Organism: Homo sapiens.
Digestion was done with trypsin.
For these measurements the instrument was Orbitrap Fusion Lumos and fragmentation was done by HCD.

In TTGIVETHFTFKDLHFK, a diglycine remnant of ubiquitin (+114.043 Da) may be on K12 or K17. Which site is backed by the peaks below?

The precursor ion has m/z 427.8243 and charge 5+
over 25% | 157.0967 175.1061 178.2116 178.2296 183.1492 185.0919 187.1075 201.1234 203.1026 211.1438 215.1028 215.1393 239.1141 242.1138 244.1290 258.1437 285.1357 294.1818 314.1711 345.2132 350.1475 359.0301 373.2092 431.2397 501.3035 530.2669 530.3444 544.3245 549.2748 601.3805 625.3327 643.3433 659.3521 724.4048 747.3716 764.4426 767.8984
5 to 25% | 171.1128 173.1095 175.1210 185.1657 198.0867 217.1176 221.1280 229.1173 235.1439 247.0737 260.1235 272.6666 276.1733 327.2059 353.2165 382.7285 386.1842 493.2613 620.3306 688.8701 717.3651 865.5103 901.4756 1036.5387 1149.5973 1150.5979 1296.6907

K12 is the site: TTGIVETHFTFK[+114.0429]DLHFK. Compatible with y2 at 294.1818, y3 at 431.2397 and y5 at 659.3521: K12. Not compatible: K17.

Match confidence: confident, 99%
Fragment matches: 294.1818 y2 +FK, 431.2397 y3 +H, 544.3245 y4 +L, 272.6666 y4^2, 659.3521 y5 +D, 901.4756 y6 +K[+114.0429], 1149.5973 y8 +TF, 1296.6907 y9 +F, 717.3651 y10^2 +H, 767.8984 y11^2 +T, 203.1026 b2 +TT, 260.1235 b3 +G, 373.2092 b4 +I, 276.1733 y2-H2O, 185.0919 b2-H2O, 242.1138 b3-H2O, 175.1061 a2, 345.2132 a4, 386.1842 int THF, 1150.5979 y8 M+1